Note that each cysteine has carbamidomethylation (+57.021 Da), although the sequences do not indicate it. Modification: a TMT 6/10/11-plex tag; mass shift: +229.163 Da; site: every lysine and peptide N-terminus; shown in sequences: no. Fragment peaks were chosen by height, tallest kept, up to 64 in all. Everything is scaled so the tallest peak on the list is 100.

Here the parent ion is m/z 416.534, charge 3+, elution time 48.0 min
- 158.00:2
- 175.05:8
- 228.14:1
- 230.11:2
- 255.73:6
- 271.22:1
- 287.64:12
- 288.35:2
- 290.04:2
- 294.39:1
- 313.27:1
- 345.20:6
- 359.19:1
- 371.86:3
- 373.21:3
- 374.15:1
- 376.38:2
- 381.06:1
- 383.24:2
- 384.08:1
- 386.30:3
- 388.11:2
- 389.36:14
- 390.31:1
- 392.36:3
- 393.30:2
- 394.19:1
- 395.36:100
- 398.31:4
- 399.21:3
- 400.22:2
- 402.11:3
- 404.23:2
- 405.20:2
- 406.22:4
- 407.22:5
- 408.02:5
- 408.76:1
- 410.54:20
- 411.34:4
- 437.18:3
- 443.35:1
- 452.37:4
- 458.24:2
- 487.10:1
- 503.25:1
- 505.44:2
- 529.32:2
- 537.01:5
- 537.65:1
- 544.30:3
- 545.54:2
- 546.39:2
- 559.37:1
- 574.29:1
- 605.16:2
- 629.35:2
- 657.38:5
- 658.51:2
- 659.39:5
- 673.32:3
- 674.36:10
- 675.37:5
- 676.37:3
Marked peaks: 175.05 (y1+), 287.64 (y4++), 290.04 (y2+), 395.36 (y6++), 406.22 (b5++), 410.54 (prec-H2O+++), 437.18 (y3+), 452.37 (y7++), 458.24 (b2+), 674.36 (b4+), 675.37 (b4+ M+1)
Top candidate: DITDHM[+15.9949]DR
Estimated confidence: confident, 99%
Mods: oxidation on M6
Formula: C47[13C]4H83N14[15N]O19S
Calculated monoisotopic mass: 1246.5815 Da
Share of listed intensity explained: 55%
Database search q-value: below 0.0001
Neutral mass: 1246.580 Da

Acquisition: The origin of the sample is Homo sapiens. Cleavage enzyme: trypsin. Recorded with CID fragmentation (instrument: Orbitrap Fusion). Fragment m/z values are accurate only to about 0.5.